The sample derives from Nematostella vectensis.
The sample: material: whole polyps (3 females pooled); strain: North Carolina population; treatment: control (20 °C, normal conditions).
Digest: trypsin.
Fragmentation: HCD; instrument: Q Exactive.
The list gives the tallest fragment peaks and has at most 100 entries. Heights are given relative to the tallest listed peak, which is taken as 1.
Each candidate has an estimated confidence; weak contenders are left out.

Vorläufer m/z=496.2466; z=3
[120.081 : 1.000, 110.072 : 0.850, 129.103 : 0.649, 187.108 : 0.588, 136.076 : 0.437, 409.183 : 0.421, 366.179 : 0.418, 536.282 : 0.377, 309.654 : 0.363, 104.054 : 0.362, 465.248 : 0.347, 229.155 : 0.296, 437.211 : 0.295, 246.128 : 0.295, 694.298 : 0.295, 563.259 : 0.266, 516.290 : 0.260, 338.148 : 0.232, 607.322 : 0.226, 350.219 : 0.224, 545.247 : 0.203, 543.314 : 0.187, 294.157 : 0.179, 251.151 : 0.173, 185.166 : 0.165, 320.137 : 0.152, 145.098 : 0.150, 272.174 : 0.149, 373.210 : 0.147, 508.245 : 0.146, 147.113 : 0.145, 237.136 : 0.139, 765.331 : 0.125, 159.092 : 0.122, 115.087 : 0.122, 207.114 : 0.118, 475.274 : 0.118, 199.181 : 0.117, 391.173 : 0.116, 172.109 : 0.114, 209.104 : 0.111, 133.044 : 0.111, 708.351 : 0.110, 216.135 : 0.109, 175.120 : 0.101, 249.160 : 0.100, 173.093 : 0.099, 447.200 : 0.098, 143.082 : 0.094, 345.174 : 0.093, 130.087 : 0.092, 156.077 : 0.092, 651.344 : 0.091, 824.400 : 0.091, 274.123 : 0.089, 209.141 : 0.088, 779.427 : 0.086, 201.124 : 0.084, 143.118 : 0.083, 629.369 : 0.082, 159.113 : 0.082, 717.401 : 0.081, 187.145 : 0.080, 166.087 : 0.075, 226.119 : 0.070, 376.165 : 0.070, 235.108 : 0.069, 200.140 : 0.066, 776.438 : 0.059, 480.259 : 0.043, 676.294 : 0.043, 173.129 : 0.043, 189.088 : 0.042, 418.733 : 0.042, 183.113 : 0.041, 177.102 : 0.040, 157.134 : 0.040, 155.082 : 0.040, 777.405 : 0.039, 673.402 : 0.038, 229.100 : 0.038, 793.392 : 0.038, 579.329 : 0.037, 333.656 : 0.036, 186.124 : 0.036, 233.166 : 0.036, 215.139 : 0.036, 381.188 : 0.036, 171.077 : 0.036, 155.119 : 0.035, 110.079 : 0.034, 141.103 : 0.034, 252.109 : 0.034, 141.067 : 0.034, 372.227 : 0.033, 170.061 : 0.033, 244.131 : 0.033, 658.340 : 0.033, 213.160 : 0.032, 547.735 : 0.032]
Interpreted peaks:
immonium M	104.05
immonium H	110.07
a2	173.09
y2	187.11
internal APG	226.12
internal MAA	274.12
b3-H2O	320.14
b3	338.15
internal IHV	350.22
internal DIH	366.18
a4	381.19
b4-H2O	391.17
b4	409.18
internal ADIH	437.21
internal DIHV	465.25
b6-H2O	545.25
b6	563.26
y6	651.34
b7-H2O	676.29
b7	694.30
b8	765.33
Proposed peptides:
1) EAHAPGMAADIHVPA: 0.99
PTMs: none
Calculated mass: 1485.7034 Da
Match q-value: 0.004
Source protein: Peptidase M14 domain-containing protein (NEMVEDRAFT_v1g98336, A7RYY0)
Termini: one end was not made by the enzyme
Order taken from the database: E1-H3, P5-G6, D10-V13, P14-A15